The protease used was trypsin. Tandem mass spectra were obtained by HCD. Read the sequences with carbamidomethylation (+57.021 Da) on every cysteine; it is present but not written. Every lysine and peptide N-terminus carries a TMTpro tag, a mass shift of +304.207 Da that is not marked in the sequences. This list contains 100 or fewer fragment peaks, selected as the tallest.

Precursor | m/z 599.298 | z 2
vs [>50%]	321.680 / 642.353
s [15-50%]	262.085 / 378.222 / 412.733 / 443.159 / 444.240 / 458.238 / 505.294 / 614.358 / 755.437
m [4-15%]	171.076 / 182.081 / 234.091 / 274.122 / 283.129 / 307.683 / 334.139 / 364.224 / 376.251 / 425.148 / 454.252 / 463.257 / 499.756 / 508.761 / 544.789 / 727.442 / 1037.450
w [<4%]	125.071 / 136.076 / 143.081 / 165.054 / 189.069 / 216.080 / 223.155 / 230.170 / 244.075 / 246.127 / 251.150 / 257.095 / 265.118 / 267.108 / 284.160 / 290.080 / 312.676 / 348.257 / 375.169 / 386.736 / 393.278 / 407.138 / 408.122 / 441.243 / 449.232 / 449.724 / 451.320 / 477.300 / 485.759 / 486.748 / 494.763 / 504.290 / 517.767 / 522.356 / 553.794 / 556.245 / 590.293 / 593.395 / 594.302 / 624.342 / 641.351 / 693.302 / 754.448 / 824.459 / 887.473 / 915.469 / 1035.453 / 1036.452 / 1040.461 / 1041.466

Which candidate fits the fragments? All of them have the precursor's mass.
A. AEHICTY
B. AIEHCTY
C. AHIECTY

AEHICTY, labeled A. Matched b and y ions by option: 13 for A, 9 for B and 9 for C.

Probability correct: 99%
Peak annotations: 642.353 [b(3)+]; 505.294 [b(2)+]; 458.238 [b(5)++]; 755.437 [b(4)+]; 378.222 [b(4)++]; 262.085 [internal CT]; 614.358 [a(3)+]; 443.159 [y(3)+]; 499.756 [b(6)-H2O++]; 234.091 [internal CT-CO]; 727.442 [a(4)+]; 508.761 [b(6)++]; 283.129 [y(2)+]; 376.251 [b(1)+]; 274.122 [internal IC]; 182.081 [y(1)+]; 425.148 [y(3)-H2O+]; 477.300 [a(2)+]; 265.118 [y(2)-H2O+]; 590.293 [parent-H2O++]; 693.302 [y(5)+]; 244.075 [internal CT-H2O]; 136.076 [immonium Y]; 915.469 [b(5)+]; 251.150 [internal HI]; 375.169 [internal ICT]; 246.127 [internal IC-CO]; 556.245 [y(4)+]; 624.342 [b(3)-H2O+]; 267.108 [internal EH]; 348.257 [a(1)+]; 223.155 [internal HI-CO]; 887.473 [a(5)+]; 449.232 [b(5)-H2O++]